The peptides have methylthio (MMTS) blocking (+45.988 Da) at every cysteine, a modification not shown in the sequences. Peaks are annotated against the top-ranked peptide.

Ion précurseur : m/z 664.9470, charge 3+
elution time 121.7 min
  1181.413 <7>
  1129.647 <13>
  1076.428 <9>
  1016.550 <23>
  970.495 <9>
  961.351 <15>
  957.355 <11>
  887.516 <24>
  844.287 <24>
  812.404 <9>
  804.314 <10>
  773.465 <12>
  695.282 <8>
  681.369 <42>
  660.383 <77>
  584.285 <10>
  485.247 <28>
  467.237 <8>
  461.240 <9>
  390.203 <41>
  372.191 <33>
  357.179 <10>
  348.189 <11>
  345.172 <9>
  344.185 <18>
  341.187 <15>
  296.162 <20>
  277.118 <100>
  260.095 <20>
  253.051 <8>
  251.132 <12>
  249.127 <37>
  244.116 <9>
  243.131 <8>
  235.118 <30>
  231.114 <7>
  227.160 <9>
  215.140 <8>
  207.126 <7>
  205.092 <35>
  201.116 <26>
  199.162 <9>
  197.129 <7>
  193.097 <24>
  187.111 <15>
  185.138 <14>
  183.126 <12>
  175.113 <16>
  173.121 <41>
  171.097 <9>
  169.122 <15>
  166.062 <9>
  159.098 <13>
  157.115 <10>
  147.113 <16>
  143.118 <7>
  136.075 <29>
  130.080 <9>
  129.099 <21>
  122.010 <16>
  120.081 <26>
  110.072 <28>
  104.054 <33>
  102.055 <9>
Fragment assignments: [(681.369, "y_6"), (104.054, "M immonium"), (136.075, "Y immonium"), (485.247, "y_4"), (110.072, "H immonium"), (193.097, "a_2"), (147.113, "y_1"), (341.187, "y_6(2+)"), (348.189, "y_3"), (804.314, "b_7"), (812.404, "y_7"), (1076.428, "y_9"), (467.237, "y_4-H2O"), (243.131, "y_4(2+)"), (1181.413, "b_10")]
Match: GYPHLCSICDMPVHSNK, very likely
Mods: only the fixed ones
Elemental formula: C83H129N23O24S5
Bond coverage: 7 of 16
Order taken from the database: G1-S7, C9-D10, P12-V13, S15-N16

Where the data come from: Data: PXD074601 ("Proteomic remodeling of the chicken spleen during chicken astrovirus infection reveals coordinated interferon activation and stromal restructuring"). The sample derives from Gallus gallus. Conditions of this sample: strain: specific-pathogen-free White Leghorn; material: spleen; time: 4 days post-infection. Protease: trypsin. Measured on Q Exactive.